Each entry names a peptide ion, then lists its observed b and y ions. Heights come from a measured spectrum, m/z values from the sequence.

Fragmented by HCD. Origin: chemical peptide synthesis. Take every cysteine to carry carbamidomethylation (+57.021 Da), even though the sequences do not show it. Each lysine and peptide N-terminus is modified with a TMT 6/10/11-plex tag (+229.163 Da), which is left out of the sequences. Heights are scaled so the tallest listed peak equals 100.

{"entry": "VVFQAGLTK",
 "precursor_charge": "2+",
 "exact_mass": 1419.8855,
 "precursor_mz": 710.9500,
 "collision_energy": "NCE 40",
 "mz_array": [329.239,376.276,428.307,477.323,575.375,590.407,647.429,703.434,718.466,774.471,831.493,846.525,944.577,993.593,1092.661],
 "intensity_array": [100,67,69,27,28,10,31,30,33,12,16,12,8,20,14],
 "ion": ["b1","y1","b2","y2","b3","y3","y4","b4","y5","b5","b6","y6","b7","y7","y8"]}

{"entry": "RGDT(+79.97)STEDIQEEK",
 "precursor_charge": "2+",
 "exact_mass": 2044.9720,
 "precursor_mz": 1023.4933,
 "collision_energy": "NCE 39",
 "mz_array": [376.276,386.271,443.293,505.318,558.320,634.361,762.419,875.504,990.531,1056.456,1307.653],
 "intensity_array": [100,44,14,63,78,26,24,95,21,26,25],
 "ion": ["y1","b1","b2","y2","b3","y3","y4","y5","y6","b7","y9"]}

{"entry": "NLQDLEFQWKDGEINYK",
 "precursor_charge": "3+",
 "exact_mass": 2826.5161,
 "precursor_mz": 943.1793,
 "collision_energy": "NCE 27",
 "mz_array": [938.504,942.509,943.514,952.530],
 "intensity_array": [2,2,100,1],
 "ion": ["b11^2","b6","y11^2","y6"]}

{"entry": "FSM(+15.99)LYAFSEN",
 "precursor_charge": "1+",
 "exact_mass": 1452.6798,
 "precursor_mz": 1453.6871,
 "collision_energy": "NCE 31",
 "mz_array": [133.061,349.135,377.239,464.271,496.204,567.241,611.306,724.390,730.304,887.453,958.491,1105.559,1192.591,1321.634],
 "intensity_array": [2,4,73,71,6,4,71,78,2,100,75,35,12,10],
 "ion": ["y1","y3","b1","b2","y4","y5","b3","b4","y6","b5","b6","b7","b8","b9"]}

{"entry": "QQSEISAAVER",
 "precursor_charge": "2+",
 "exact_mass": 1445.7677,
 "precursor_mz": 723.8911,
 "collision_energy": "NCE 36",
 "mz_array": [175.119,304.162,358.229,474.267,486.287,545.304,573.319,632.336,702.362,745.420,815.446,874.463,902.478,961.495,973.515,1044.552,1089.553,1143.621,1272.663],
 "intensity_array": [100,9,64,9,32,14,14,23,73,32,36,14,32,45,36,59,45,23,36],
 "ion": ["y1","y2","b1","y4","b2","y5","b3","y6","b4","y7","b5","y8","b6","y9","b7","b8","y10","b9","b10"]}